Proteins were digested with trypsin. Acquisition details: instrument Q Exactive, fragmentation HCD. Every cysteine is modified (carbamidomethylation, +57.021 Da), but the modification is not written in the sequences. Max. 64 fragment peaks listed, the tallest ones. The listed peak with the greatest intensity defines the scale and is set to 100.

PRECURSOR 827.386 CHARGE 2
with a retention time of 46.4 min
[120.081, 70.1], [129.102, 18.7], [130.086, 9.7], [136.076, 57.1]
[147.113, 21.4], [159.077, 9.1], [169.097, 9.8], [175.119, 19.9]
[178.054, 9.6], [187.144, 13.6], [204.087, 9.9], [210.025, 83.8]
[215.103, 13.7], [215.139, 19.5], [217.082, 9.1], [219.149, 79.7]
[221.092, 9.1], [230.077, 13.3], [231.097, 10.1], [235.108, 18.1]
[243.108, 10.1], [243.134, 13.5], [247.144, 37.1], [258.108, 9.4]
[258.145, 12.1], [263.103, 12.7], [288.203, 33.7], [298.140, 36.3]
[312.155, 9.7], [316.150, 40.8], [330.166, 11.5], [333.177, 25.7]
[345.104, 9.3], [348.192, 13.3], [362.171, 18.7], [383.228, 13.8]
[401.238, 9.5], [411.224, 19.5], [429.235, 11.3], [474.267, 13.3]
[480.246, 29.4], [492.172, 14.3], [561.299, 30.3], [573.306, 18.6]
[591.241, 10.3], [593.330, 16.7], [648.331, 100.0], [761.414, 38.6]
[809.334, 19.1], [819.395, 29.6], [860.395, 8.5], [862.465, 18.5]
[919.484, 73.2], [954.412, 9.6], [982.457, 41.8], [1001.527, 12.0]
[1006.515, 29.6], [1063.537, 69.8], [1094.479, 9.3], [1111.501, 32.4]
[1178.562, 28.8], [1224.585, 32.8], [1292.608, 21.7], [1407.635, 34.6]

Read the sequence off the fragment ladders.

The precursor is at m/z 827.386, its charge is 2+, and its neutral mass is 1652.757 Da.

y series, C-terminal end first, starting from the mass of water plus a proton (19.018):
y1 175.119: +156.101 = R
y2 288.203: +113.084 = L/I
y(n) 474.267: +186.064 = a gap consistent with W, or A + D, or E + G
y(n) 561.299: +87.032 = S
y(n) 648.331: +87.032 = S
y(n) 761.414: +113.083 = L/I
y(n) 862.465: +101.051 = T
y(n) 919.484: +57.019 = G
y(n) 1006.515: +87.031 = S
y(n) 1063.537: +57.022 = G
y(n) 1178.562: +115.025 = D
y(n) 1292.608: +114.046 = N
y(n) 1407.635: +115.027 = D
How far from the last y ion to MH+? 246.13 = a gap consistent with F + V

b fragments, read from the N-terminus, starting with one proton (1.007):
b2 247.144: +246.137 = a gap consistent with F + V
b3 362.171: +115.027 = D
b5 591.241: +229.070 = a gap consistent with D + N

From these steps alone: <246.137>DNDGSGTLSS<186.064>LR. L is written for L/I.

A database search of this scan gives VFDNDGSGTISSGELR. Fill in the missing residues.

246.137 = VF (calculated 246.137)
186.064 = GE (calculated 186.064)
The peptide's calculated mass is 1652.764 Da.

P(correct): 0.99
Peaks accounted for: 120.081 = imm F, 159.077 = GT internal, 175.119 = y1, 187.144 = TI-CO internal, 215.139 = TI internal, 219.149 = a2, 230.077 = DN internal, 235.108 = FD-CO internal, 243.134 = EL internal, 247.144 = b2, 263.103 = FD internal, 288.203 = y2, 345.104 = DND internal, 362.171 = b3, 474.267 = y4, 492.172 = FDND internal, 561.299 = y5, 591.241 = b5, 648.331 = y6, 761.414 = y7, 862.465 = y8, 919.484 = y9, 1006.515 = y10, 1063.537 = y11, 1178.562 = y12, 1292.608 = y13, 1407.635 = y14